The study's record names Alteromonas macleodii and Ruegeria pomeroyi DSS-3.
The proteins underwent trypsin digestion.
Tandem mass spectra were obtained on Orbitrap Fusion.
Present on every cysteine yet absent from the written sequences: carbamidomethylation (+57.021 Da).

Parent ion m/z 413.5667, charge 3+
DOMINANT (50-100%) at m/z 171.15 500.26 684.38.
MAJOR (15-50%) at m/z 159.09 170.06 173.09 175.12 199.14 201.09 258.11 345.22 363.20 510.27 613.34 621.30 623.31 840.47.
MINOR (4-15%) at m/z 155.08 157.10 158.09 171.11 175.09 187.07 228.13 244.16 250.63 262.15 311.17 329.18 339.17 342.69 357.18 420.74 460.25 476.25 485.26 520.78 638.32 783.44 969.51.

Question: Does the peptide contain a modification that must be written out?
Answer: No, none.

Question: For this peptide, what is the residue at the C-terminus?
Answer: R = arginine.

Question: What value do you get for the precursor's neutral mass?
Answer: 1237.678 Da [(m/z − 1.00728) × 3].

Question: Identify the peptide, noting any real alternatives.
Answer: VVAEGVALHTSR (confidence 99%)

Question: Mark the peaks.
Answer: 157.10 GV internal, 158.09 y_1-NH3, 171.11 VA internal, 171.15 a_2, 173.09 AE-CO internal, 175.12 y_1, 187.07 EG internal, 199.14 b_2, 201.09 AE internal, 228.13 GVA internal, 250.63 y_4++, 258.11 AEG internal, 262.15 y_2, 342.69 y_6++, 357.18 VAEG internal, 363.20 y_3, 420.74 y_8++, 476.25 y_9-H2O++, 485.26 y_9++, 500.26 y_4, 520.78 y_10++, 613.34 y_5, 684.38 y_6, 783.44 y_7, 840.47 y_8, 969.51 y_9

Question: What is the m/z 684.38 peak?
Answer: It is y_6 at m/z 684.38: the last 6 residues (ALHTSR), charge 1+.

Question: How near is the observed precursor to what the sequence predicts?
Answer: The deviation from the calculated m/z of 413.5666 is +0.3 ppm.